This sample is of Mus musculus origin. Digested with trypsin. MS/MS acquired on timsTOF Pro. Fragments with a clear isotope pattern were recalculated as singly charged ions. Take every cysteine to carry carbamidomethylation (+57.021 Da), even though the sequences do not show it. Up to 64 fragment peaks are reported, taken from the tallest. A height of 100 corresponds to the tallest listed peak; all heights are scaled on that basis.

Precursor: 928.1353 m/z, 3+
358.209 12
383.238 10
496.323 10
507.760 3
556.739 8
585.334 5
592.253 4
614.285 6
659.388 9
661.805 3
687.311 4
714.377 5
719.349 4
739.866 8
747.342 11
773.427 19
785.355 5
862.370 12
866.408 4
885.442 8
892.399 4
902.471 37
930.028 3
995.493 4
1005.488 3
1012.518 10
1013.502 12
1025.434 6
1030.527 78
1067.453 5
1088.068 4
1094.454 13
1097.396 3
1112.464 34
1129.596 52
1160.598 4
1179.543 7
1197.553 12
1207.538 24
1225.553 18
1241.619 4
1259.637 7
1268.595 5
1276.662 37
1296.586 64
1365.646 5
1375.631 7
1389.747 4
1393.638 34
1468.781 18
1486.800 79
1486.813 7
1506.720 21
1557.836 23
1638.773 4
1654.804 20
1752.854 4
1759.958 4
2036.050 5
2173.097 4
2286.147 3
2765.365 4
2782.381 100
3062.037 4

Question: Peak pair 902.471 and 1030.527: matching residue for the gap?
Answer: The separation is 128.056, consistent with glutamine (Q) at residue mass 128.059.

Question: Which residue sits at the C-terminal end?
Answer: Lysine (K).

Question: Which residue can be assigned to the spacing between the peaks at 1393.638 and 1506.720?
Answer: The step is 113.082; leucine or isoleucine (L/I) has residue mass 113.084 and matches it.

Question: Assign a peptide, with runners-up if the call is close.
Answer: SDLFFHDYSIAPLFVQENYLHVK (prob. 0.99)

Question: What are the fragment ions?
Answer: 2782.38 is p, 1486.80 is y12, 1030.53 is y8, 1296.59 is b11, 1129.60 is y9, 1276.66 is y10, 902.47 is y7, 1393.64 is b12, 1112.46 is b9, 1207.54 is b10-H2O, 1557.84 is y13, 1506.72 is b13, 773.43 is y6, 1468.78 is y12-H2O, 1225.55 is b10, 1094.45 is b9-H2O, 1013.50 is y8-NH3, 862.37 is b7, 1197.55 is a10, 358.21 is PLF internal, 747.34 is b6, 496.32 is y4, 1012.52 is y8-H2O, 383.24 is y3, 659.39 is y5, 885.44 is y7-NH3, 556.74 is b9 2+, 1375.63 is b12-H2O, 1259.64 is y10-NH3, 1025.43 is b8, 585.33 is PLFVQ internal, 1268.60 is a11, 1365.65 is a12, 2036.05 is y17, 714.38 is PLFVQE internal, 1160.60 is y19 2+, 719.35 is a6, 1752.85 is b15, 1389.75 is y11, 2173.10 is y18, 1005.49 is b17 2+

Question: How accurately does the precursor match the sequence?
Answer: Since the calculated m/z is 928.1340, the error works out to +1.4 ppm.

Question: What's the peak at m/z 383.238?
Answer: The peak at m/z 383.238 is assigned to y3, which represents the last 3 residues (HVK), charge 1+.